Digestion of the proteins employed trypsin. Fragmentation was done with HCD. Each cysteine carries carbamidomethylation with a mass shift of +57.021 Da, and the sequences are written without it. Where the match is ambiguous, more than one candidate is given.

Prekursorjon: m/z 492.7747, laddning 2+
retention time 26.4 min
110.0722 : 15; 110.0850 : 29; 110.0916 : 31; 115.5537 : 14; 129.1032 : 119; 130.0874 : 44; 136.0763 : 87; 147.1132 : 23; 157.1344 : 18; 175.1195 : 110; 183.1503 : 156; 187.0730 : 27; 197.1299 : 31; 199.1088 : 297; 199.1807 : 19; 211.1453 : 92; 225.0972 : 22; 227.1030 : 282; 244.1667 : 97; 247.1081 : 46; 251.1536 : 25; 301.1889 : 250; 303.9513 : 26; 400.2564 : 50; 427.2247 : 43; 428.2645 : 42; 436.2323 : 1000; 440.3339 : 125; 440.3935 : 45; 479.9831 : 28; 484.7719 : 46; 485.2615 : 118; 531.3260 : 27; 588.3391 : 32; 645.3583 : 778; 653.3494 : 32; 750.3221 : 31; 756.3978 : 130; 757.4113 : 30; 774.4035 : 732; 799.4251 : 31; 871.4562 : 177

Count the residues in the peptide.
Residues: 10.

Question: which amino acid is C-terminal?
The residue is lysine (K).

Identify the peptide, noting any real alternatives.
LPEGSTVGPK, high

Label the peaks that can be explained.
129.1032 (y1-H2O), 130.0874 (y1-NH3), 147.1132 (y1), 183.1503 (a2), 187.0730 (internal-EG), 199.1088 (internal-PE-CO), 211.1453 (b2), 227.1030 (internal-PE), 244.1667 (y2), 251.1536 (y5++), 301.1889 (y3), 400.2564 (y4), 427.2247 (y9-H2O++), 436.2323 (y9++), 588.3391 (y6), 645.3583 (y7), 756.3978 (y8-H2O), 774.4035 (y8), 871.4562 (y9)

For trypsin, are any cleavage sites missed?
No missed sites.

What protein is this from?
Uncharacterized protein encoded by LINC01561 (LINC01561, Q8N1V8), residues 29 to 38.

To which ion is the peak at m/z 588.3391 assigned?
The m/z 588.3391 peak is y6, meaning the last 6 residues (STVGPK), charge 1+.

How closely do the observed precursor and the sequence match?
Calculation gives m/z 492.7717, hence an error of +6.2 ppm.